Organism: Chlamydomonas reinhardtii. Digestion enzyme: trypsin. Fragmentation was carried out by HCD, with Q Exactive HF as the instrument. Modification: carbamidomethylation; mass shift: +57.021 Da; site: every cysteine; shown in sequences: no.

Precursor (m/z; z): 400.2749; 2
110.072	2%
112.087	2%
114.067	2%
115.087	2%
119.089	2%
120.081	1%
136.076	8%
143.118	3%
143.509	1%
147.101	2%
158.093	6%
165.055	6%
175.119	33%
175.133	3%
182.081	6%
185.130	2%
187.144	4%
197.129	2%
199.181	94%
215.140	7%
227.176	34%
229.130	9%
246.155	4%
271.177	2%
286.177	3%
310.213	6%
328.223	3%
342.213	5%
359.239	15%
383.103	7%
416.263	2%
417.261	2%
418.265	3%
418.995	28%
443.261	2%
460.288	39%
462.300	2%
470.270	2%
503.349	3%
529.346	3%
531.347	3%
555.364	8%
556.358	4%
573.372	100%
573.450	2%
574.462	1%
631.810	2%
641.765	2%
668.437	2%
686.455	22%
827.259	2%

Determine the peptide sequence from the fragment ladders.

The precursor sits at m/z 400.2749 with charge 2+, so the neutral mass is 798.535 Da.

Series: y; read from: C-terminus; start: water plus a proton (19.018):
y1 175.119: +156.101 = R
y2 246.155: +71.036 = A
y3 359.239: +113.084 = L/I
y4 460.288: +101.049 = T
y5 573.372: +113.084 = L/I
y6 686.455: +113.083 = L/I
From the last y ion to the whole peptide (MH+): 113.09 = L/I

Record: peptide LLLTLAR, matched; mass 798.533 Da, calculated. Telling L from I takes more than these masses.

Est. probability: 0.99
Explained peaks: 112.09 = immonium R-NH3, 158.09 = y(1)-NH3+, 175.12 = y(1)+, 185.13 = int. LA, 187.14 = int. LT-CO, 197.13 = int. LT-H2O, 199.18 = a(2)+, 215.14 = int. LT, 227.18 = b(2)+, 229.13 = y(2)-NH3+, 246.16 = y(2)+, 286.18 = int. TLA, 310.21 = int. LLT-H2O, 328.22 = int. LLT, 342.21 = y(3)-NH3+, 359.24 = y(3)+, 443.26 = y(4)-NH3+, 460.29 = y(4)+, 555.36 = y(5)-H2O+, 573.37 = y(5)+, 686.46 = y(6)+